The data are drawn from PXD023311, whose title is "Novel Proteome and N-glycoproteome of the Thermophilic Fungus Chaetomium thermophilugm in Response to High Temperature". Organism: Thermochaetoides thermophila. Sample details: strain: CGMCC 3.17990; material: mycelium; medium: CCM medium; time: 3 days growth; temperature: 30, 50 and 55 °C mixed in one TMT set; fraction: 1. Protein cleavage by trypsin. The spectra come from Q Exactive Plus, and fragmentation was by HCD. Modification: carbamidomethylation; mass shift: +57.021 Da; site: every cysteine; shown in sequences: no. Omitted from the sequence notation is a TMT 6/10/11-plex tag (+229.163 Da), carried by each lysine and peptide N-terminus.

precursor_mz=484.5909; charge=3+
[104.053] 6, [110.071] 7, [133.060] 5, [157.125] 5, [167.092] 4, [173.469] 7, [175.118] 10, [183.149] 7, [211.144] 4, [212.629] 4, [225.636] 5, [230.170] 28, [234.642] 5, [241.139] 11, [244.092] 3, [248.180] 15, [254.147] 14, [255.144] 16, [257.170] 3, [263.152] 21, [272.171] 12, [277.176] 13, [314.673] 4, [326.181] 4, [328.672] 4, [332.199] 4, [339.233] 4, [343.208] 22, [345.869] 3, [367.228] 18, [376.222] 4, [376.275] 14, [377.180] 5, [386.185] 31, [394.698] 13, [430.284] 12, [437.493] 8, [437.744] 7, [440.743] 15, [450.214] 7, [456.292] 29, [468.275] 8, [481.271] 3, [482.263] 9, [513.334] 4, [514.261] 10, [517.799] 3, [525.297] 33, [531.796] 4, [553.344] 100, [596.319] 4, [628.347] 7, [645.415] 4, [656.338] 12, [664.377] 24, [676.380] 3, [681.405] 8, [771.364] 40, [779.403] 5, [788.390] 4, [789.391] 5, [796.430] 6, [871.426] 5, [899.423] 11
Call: HTGMDQPLAPR
Reliability: 0.99
Mods: only the fixed ones | Theoretical neutral mass: 1450.7554 Da | Precursor error: -3.1 ppm | Intensity explained: 74% | Bond coverage: 10 of 10 | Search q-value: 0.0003 | Protein: MIF4G domain-containing protein (CTHT_0071550, G0SFP0) | Protein positions: 370-380 | Taxon: Chaetomium thermophilum | Precursor neutral mass: 1450.751 Da | Order not fixed by the main ion series: none
Annotated peaks: 104.053 [imm M]; 110.071 [imm H]; 175.118 [y1+]; 183.149 [int PL-CO]; 211.144 [int PL]; 225.636 [b2-H2O++]; 230.170 [cleaved tag]; 234.642 [b2++]; 244.092 [int DQ]; 254.147 [b3-H2O++]; 255.144 [y2-NH3+]; 263.152 [b3++]; 272.171 [y2+]; 277.176 [y5++]; 326.181 [y3-NH3+]; 328.672 [b4++]; 339.233 [a1+]; 343.208 [y3+]; 367.228 [b1+]; 377.180 [b5-H2O++]; 386.185 [b5++]; 450.214 [b6++]; 456.292 [y4+]; 468.275 [b2+]; 525.297 [b3+]; 553.344 [y5+]; 628.347 [a4+]; 656.338 [b4+]; 664.377 [y6-NH3+]; 681.405 [y6+]; 771.364 [b5+]; 779.403 [y7-NH3+]; 796.430 [y7+]; 871.426 [a6+]; 899.423 [b6+]